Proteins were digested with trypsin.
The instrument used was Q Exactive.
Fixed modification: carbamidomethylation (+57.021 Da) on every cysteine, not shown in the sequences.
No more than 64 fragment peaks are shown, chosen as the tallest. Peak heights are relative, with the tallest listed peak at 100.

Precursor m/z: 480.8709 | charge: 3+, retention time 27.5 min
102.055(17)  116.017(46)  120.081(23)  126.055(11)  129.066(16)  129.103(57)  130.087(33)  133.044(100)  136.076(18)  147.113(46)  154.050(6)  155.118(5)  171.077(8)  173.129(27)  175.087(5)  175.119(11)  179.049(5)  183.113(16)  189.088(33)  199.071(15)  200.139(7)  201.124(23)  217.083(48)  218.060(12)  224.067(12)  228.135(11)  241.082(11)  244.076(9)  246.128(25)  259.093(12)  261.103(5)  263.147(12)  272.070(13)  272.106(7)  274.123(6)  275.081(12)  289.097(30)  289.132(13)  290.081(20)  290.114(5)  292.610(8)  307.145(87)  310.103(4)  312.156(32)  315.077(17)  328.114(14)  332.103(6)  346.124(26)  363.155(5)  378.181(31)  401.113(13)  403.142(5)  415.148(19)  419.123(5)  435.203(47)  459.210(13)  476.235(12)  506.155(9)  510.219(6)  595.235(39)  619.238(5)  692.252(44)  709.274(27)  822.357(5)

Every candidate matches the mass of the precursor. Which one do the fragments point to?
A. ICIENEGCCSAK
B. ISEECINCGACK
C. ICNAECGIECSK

B
Matching b and y ions: 2 for A, 10 for B and 3 for C.

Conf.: high, 99%
Fragment annotation:
immonium C(cam): 133.044
y2: 307.145
y1-H2O: 129.103
y4: 435.203
y1: 147.113
y6-NH3: 692.252
y5: 595.235
y1-NH3: 130.087
b3-H2O: 312.156
y3: 378.181
int. CGA: 289.097
a2: 173.129
y6: 709.274
int. SEE: 346.124
b2: 201.124
immonium E: 102.055
b2-H2O: 183.113
int. SEE-H2O: 328.114
y2-H2O: 289.132
int. EEC-H2O: 401.113
b4: 459.210
int. SEEC: 506.155
int. NCG: 332.103
y2-NH3: 290.114
b5: 619.238
int. EEC: 419.123
y7: 822.357
int. NCGA: 403.142